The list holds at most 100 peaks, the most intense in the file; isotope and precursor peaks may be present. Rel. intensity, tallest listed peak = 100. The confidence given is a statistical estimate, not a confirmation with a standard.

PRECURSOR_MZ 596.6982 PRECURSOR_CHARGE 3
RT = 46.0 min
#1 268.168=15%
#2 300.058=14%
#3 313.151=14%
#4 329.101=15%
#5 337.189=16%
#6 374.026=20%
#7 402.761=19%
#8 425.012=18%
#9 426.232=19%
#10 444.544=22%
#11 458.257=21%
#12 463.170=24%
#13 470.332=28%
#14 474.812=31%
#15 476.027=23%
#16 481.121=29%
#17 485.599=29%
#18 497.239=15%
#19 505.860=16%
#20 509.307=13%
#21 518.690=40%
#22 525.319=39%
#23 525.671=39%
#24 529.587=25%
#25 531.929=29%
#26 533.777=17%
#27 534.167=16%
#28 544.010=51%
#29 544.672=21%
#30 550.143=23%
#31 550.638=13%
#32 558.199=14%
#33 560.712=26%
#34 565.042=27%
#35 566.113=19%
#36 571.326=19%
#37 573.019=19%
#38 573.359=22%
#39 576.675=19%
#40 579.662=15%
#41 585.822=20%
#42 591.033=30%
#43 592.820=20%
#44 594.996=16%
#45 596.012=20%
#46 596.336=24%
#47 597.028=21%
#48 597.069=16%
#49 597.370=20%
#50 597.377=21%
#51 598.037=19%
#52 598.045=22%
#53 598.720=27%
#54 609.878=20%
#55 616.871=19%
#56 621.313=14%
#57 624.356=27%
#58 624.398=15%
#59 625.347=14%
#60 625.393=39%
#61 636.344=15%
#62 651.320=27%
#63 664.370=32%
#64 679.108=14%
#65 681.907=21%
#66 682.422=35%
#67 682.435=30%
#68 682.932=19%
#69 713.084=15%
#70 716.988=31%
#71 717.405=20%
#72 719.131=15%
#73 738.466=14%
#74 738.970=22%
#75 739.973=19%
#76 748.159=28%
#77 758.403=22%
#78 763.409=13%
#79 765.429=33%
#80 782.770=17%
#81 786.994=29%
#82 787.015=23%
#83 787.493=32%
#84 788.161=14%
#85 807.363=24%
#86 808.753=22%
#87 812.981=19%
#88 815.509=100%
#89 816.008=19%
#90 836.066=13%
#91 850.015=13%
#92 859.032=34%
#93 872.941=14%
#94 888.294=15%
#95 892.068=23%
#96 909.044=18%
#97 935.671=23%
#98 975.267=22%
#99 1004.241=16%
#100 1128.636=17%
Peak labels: [(470.332, "y4"), (682.422, "y6 +PD"), (625.393, "y11²⁺"), (738.466, "y13²⁺ +LL"), (786.994, "y14²⁺ +P"), (815.509, "y15²⁺ +G"), (544.010, "y15³⁺"), (859.032, "y16²⁺ +S"), (573.019, "y16³⁺"), (313.151, "b4"), (426.232, "b5 +L"), (616.871, "y11-NH3²⁺"), (850.015, "y16-H2O²⁺"), (812.981, "b16-NH3²⁺"), (591.033, "prec-NH3³⁺"), (573.359, "y16³⁺ isotope"), (738.970, "y13²⁺ isotope"), (787.493, "y14²⁺ isotope"), (816.008, "y15²⁺ isotope")]
Suggested sequence: ASGPLLQLGRLPDPLLK (99%)
Chemical formula: C82H142N22O22; Intensity explained: 25%; Bonds covered: 8 of 16; Source protein: Lysosomal acid lipase/cholesteryl ester hydrolase (Lipa, Q9Z0M5); Precursor neutral mass: 1787.073 Da; Order not shown by the fragments: Q7-L11, P12-D13, P14-K17

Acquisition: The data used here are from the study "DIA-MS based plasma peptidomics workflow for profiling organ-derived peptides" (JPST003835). Organism: Mus musculus. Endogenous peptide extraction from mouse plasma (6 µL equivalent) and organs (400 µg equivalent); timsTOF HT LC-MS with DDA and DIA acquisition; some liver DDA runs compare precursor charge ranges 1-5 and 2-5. Sample details: material: liver; extract: endogenous peptide extract. Peptides analyzed as is, no protease digest. These spectra were measured on timsTOF HT.